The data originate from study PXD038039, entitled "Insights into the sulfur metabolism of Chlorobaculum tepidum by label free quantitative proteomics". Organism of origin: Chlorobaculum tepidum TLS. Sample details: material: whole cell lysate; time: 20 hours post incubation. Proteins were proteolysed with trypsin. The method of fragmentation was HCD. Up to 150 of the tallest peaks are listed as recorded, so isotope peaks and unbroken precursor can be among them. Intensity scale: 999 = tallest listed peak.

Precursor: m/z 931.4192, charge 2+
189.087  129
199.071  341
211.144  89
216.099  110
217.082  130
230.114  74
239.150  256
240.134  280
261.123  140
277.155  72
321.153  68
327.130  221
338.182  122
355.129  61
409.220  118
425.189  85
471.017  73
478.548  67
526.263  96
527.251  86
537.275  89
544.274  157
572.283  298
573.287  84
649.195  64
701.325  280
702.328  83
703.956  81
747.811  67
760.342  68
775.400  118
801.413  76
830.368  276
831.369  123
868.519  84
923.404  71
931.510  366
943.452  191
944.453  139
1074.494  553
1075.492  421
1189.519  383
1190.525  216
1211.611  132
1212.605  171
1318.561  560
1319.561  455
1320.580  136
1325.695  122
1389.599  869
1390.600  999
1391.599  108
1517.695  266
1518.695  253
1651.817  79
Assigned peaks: 189.087 (a2), 199.071 (b2-H2O), 217.082 (b2), 230.114 (internal-TQ), 321.153 (y2-NH3), 327.130 (b3-H2O), 338.182 (y2), 409.220 (y3), 526.263 (b5-H2O), 527.251 (b5-NH3), 544.274 (b5), 572.283 (y4), 573.287 (y4 M+1), 701.325 (y5), 702.328 (y5 M+1), 830.368 (y6), 831.369 (y6 M+1), 943.452 (y7), 944.453 (y7 M+1), 1074.494 (y8), 1075.492 (y8 M+1), 1189.519 (y9), 1190.525 (y9 M+1), 1318.561 (y10), 1319.561 (y10 M+1), 1389.599 (y11), 1390.600 (y11 M+1), 1391.599 (y11 M+2), 1517.695 (y12), 1518.695 (y12 M+1)
Assignment: DTQKAEDMLEEYAYR, probability 0.99
Modifications: none | Formula: C79H120N20O30S | Monoisotopic mass: 1860.8200 Da | Precursor mass error: +2.1 ppm | Intensity explained: 73% | Bond coverage: 12 of 14 | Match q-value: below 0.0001 | From protein: Shikimate dehydrogenase (NADP(+)) (aroE, Q8KBH8) | Location: 159-173 | Organism: Chlorobaculum tepidum